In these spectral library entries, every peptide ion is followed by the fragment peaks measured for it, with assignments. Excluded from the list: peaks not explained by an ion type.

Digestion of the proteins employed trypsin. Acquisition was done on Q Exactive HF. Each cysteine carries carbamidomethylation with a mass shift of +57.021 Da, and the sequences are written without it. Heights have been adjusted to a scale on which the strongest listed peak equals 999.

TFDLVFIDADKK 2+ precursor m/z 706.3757
221.127	999	a2+
249.123	188	b2+
275.207	350	y2+
364.149	902	b3+
576.298	131	b5+
836.452	648	b7+
935.520	182	y8+
1163.626	297	y10+
ID confidence: 99%

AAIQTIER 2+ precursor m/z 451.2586
157.133	147	internal AI-CO
158.092	24	y1-NH3+
175.118	380	y1+
185.128	57	internal AI
187.143	80	internal TI-CO
215.139	59	internal TI
225.122	25	internal IE-H2O
242.148	138	internal IQ
243.133	24	internal IE
256.165	74	b3+
287.133	88	y2-NH3+
304.160	140	y2+
314.673	135	y5-H2O++
325.187	49	internal IQT-H2O
343.197	27	internal IQT
417.244	170	y3+
518.292	889	y4+
628.339	375	y5-H2O+
629.327	407	y5-NH3+
646.349	999	y5+
741.416	46	y6-H2O+
759.433	339	y6+
830.474	72	y7+
ID confidence: 99%

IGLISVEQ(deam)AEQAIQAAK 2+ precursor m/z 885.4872
171.112	152	b2+
201.123	136	y2-NH3+
284.195	999	b3+
289.188	139	y3+
371.229	122	internal GLIS
417.244	396	y4+
466.296	132	b5-H2O+
530.330	384	y5+
601.362	150	y6+
858.463	373	y8+
929.503	379	y9+
1058.533	153	y10+
1187.592	496	y11+
1373.675	656	y13+
ID confidence: 99%

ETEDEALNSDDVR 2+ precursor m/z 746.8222
175.119	223	y1+
201.086	73	internal EA
203.102	101	a2+
213.087	312	b2-H2O+
227.066	79	internal ED-H2O
231.098	61	b2+
245.076	487	internal ED
257.159	60	y2-NH3+
274.187	999	y2+
316.113	135	internal DEA
342.129	235	b3-H2O+
389.212	126	y3+
457.155	331	b4-H2O+
586.200	221	b5-H2O+
591.271	320	y5+
688.293	114	y6-NH3+
705.313	913	y6+
818.396	815	y7+
889.434	901	y8+
1018.477	131	y9+
1133.496	292	y10+
ID confidence: 99%